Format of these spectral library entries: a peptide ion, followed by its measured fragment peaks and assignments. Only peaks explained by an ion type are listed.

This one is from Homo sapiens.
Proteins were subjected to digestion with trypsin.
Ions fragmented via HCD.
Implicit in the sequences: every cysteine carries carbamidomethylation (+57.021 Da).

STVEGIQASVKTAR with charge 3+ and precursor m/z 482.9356
(101.072,75) [immonium Q]
(102.056,81) [immonium E]
(112.087,17) [immonium R-NH3]
(161.092,57) [a2]
(171.077,43) [b2-H2O]
(175.119,80) [y1]
(189.087,59) [b2]
(246.156,17) [y2]
(270.146,30) [b3-H2O]
(286.139,31) [internal VEG]
(299.170,25) [internal GIQ]
(347.204,18) [y3]
(421.746,26) [y8-H2O^2]
(422.242,48) [y8-NH3^2]
(475.302,32) [y4]
(515.806,39) [y10^2]
(571.319,27) [y11-H2O^2]
(574.367,18) [y5]
(580.327,19) [y11^2]
(661.399,84) [y6]
(732.436,100) [y7]
(843.467,20) [y8-NH3]
(860.497,82) [y8]
(1030.591,22) [y10]
Conf.: 99%